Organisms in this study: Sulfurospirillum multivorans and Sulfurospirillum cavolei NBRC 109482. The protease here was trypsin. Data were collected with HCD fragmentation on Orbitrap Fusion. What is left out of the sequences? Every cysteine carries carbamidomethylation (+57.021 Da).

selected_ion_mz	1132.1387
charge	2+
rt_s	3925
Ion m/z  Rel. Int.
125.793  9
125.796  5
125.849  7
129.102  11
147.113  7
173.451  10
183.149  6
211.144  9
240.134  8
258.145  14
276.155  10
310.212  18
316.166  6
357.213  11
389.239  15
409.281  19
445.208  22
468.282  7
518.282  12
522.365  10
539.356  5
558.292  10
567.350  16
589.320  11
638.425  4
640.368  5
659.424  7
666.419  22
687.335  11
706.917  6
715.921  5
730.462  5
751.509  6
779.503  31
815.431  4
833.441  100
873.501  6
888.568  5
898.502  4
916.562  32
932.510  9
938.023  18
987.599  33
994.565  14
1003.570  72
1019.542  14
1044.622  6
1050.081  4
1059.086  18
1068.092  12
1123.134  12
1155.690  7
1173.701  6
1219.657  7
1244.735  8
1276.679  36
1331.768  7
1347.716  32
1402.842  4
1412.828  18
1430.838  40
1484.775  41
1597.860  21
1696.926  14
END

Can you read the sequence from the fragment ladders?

Precursor m/z 1132.1387, charge 2+, neutral mass 2262.263 Da.

y ladder from the C-terminus, baseline water + proton = 19.018:
y1 147.113: +128.095 = K
y2 276.155: +129.042 = E
y3 389.239: +113.084 = L/I
y4 518.282: +129.043 = E
y5 589.320: +71.038 = A
y7 833.441: +244.121 = possibly F + P, or L/I + M (order not shown)
y8 932.510: +99.069 = V
y9 1019.542: +87.032 = S
y11 1219.657: +200.115 = possibly L/I + S, or T + V (order not shown)
y12 1276.679: +57.022 = G
y13 1347.716: +71.037 = A
y14 1484.775: +137.059 = H
y15 1597.860: +113.085 = L/I
y16 1696.926: +99.066 = V
Final y -> MH+: 566.34 = an unassigned stretch

b ladder, read from the N-terminal end, beginning with a proton (1.007):
b2 258.145: +257.138 = possibly E + K, or R + T (order not shown)
b4 468.282: +210.137 = possibly L/I + P (order not shown)
b5 567.350: +99.068 = V
b6 666.419: +99.069 = V
b7 779.503: +113.084 = L/I
b8 916.562: +137.059 = H
b9 987.599: +71.037 = A
b10 1044.622: +57.023 = G
b12 1244.735: +200.113 = possibly L/I + S, or T + V (order not shown)
b13 1331.768: +87.033 = S
b14 1430.838: +99.070 = V

These steps get as far as {257.138}{210.137}VVLHAG{200.113}SV{244.121}AELEK, leaving the gaps open. Each L may be isoleucine.

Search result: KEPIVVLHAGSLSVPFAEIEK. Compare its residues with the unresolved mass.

257.138: KE, 257.138 by calculation
210.137: PI, 210.137 by calculation
200.113: SL, 200.116 by calculation
244.121: PF, 244.121 by calculation
Total: 2262.262 Da calculated, 2262.263 Da from the precursor.

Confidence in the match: 0.99
Ion assignments: 129.102: y1-H2O, 147.113: y1, 183.149: internal PI-CO, 211.144: internal PI, 240.134: b2-H2O, 258.145: b2, 276.155: y2, 310.212: internal PIV, 316.166: internal PFA, 389.239: y3, 409.281: internal PIVV, 445.208: internal PFAE, 468.282: b4, 518.282: y4, 522.365: internal PIVVL, 539.356: a5, 558.292: internal PFAEI, 567.350: b5, 589.320: y5, 638.425: a6, 659.424: internal PIVVLH, 666.419: b6, 687.335: internal PFAEIE, 706.917: b14-H2O²⁺, 715.921: b14²⁺, 751.509: a7, 779.503: b7, 815.431: y7-H2O, 833.441: y7, 873.501: b17²⁺, 888.568: a8, 898.502: y17²⁺, 916.562: b8, 932.510: y8, 938.023: b18²⁺, 987.599: b9, 994.565: b19²⁺, 1003.570: y19²⁺, 1019.542: y9, 1044.622: b10, 1050.081: b20-H2O²⁺, 1059.086: b20²⁺, 1068.092: y20²⁺, 1123.134: parent-H2O²⁺, 1219.657: y11, 1244.735: b12, 1276.679: y12, 1331.768: b13, 1347.716: y13, 1402.842: a14, 1412.828: b14-H2O, 1430.838: b14, 1484.775: y14, 1597.860: y15, 1696.926: y16